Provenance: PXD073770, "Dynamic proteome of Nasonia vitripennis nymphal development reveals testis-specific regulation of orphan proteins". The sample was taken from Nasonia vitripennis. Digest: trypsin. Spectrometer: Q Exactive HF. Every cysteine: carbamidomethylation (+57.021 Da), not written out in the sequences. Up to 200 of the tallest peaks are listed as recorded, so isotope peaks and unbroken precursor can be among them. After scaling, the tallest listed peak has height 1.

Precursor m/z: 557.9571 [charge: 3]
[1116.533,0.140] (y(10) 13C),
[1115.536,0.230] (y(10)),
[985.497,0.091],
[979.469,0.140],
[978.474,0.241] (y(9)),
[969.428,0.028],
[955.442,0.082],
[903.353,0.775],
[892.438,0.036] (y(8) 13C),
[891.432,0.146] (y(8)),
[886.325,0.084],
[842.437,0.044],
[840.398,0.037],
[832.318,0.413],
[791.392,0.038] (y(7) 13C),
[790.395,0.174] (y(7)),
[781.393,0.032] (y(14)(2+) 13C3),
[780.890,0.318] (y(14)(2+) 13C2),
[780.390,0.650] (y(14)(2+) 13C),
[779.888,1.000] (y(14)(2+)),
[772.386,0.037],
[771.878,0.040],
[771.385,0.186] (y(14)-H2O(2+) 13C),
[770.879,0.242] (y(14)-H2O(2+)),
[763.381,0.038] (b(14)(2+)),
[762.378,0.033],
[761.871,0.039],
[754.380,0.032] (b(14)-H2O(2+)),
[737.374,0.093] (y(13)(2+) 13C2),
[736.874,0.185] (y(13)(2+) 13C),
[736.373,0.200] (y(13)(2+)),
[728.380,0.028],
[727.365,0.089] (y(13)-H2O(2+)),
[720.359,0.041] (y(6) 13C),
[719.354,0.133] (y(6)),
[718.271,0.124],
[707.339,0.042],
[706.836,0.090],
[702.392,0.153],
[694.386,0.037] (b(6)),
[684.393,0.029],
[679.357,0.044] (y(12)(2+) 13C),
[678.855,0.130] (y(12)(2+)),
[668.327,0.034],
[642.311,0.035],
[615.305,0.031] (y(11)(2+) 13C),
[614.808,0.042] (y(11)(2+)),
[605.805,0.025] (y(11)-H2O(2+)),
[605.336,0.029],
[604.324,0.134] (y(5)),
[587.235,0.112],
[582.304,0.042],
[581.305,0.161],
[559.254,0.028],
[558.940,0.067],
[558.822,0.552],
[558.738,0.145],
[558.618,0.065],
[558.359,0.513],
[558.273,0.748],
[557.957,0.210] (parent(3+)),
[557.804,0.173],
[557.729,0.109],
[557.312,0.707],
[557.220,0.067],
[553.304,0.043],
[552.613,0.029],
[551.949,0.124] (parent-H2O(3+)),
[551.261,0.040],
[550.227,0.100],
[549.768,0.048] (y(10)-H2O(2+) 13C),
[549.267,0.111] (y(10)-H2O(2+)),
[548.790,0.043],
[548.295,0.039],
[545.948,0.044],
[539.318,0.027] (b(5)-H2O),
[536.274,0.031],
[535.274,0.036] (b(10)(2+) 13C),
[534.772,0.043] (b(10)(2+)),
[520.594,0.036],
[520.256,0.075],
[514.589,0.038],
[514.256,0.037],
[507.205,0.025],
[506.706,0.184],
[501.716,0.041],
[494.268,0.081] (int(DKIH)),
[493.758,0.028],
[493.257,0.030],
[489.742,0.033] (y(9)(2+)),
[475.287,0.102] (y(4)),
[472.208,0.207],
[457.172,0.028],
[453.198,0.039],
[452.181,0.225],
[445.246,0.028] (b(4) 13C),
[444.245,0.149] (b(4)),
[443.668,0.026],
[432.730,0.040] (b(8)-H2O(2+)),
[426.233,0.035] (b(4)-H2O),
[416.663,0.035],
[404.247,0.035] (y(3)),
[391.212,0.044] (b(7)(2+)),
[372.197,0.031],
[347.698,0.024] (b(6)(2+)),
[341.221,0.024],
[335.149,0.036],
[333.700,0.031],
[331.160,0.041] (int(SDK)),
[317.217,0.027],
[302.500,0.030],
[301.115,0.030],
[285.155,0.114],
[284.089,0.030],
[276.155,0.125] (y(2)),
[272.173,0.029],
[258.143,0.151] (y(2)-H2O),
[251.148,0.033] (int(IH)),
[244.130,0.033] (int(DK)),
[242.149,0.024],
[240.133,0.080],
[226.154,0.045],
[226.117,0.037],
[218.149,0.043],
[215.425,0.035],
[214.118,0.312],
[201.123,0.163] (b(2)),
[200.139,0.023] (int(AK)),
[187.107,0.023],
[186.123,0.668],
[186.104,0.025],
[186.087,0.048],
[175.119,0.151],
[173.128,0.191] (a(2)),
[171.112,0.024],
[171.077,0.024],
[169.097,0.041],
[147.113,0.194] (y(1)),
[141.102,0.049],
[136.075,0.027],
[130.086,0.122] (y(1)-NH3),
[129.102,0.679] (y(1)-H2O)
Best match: ISDKIHSTADEAKEK
Est. probability: 99%
Modified residues: none; Elemental formula: C70H118N20O27; Error: +1.2 ppm; Cleavages seen: 14 of 14; Order not shown by the fragments: none
Looks chimeric with: NVANMDHCR, 2+, precursor 558.74. Ions: y(1) 175.119, b(2) 214.118, b(3) 285.155, y(2) 335.149, y(3) 472.208, y(4) 587.235, y(5) 718.271, y(6) 832.318, y(7) 903.353